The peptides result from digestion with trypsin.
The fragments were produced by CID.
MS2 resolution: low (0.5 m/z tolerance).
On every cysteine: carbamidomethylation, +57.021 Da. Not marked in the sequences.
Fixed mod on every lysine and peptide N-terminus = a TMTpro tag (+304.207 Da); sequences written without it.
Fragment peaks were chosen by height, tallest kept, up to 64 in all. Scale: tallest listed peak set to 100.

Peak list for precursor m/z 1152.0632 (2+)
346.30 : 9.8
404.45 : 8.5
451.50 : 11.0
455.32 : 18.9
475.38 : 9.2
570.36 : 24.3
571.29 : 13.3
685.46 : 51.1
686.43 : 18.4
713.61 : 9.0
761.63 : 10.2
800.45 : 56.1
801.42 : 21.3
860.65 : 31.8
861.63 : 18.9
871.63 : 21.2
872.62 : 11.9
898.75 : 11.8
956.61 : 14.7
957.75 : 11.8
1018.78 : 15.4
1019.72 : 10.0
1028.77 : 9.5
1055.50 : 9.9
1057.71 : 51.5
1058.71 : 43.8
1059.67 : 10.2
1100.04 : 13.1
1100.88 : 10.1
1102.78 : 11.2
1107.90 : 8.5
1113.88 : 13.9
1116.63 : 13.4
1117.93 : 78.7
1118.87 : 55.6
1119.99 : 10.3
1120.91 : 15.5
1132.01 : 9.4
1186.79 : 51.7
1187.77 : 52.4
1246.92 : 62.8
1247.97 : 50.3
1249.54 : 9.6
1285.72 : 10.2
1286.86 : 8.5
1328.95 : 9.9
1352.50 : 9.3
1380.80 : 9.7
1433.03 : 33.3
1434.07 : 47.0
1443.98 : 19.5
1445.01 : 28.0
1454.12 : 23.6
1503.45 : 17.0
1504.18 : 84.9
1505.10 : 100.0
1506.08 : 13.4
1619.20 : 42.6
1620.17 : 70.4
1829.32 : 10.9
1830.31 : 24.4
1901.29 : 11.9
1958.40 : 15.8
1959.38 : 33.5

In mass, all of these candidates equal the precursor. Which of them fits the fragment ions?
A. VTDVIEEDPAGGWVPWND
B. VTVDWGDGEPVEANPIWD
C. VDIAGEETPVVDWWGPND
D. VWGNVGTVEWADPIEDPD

D; VWGNVGTVEWADPIEDPD. b and y ions matched to peaks: 1 for A, 1 for B, 5 for C and 20 for D.

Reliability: 0.99
Peaks accounted for: 346.30 -> y3+, 475.38 -> y4+, 685.46 -> y6+, 800.45 -> y7+, 871.63 -> y8+, 1057.71 -> y9+, 1186.79 -> y10+, 1285.72 -> y11+, 1443.98 -> y13+, 404.45 -> b1+, 761.63 -> b4+, 860.65 -> b5+, 1018.78 -> b7+, 1117.93 -> b8+, 1246.92 -> b9+, 1433.03 -> b10+, 1504.18 -> b11+, 1619.20 -> b12+, 1829.32 -> b14+, 1958.40 -> b15+, 570.36 -> y5-H2O+, 1100.04 -> b8-H2O+, 686.43 -> y6+ 13C, 801.42 -> y7+ 13C, 861.63 -> b5+ 13C, 872.62 -> y8+ 13C, 1019.72 -> b7+ 13C, 1058.71 -> y9+ 13C, 1118.87 -> b8+ 13C, 1247.97 -> b9+ 13C, 1286.86 -> y11+ 13C